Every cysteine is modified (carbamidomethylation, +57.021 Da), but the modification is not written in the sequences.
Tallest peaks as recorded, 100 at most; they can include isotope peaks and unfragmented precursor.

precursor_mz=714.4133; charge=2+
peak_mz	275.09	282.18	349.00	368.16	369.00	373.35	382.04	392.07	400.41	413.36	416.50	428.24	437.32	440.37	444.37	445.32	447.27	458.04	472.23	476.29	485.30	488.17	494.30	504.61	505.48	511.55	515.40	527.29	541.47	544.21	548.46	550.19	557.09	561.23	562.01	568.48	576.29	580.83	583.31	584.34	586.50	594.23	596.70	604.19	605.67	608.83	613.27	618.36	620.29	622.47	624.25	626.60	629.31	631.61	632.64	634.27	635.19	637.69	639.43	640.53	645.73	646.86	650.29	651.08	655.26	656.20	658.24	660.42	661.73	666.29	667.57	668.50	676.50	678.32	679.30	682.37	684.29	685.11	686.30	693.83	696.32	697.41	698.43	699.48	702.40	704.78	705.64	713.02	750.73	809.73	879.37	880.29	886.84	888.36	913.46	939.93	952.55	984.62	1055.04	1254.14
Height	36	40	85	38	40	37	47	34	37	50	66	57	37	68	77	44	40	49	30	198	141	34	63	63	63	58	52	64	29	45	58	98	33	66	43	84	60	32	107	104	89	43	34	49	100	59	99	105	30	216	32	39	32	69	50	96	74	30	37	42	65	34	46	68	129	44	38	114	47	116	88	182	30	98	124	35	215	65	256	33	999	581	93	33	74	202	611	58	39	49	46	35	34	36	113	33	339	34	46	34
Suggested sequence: unknown

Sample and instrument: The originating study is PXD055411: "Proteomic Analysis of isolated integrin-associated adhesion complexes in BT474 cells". The biological material was derived from Homo sapiens. Recorded for this sample: strain: BT474; material: isolated integrin-associated adhesion complexes. Analysis was carried out on LTQ FT. Fragments were measured at unit resolution, so match them within 0.5 m/z.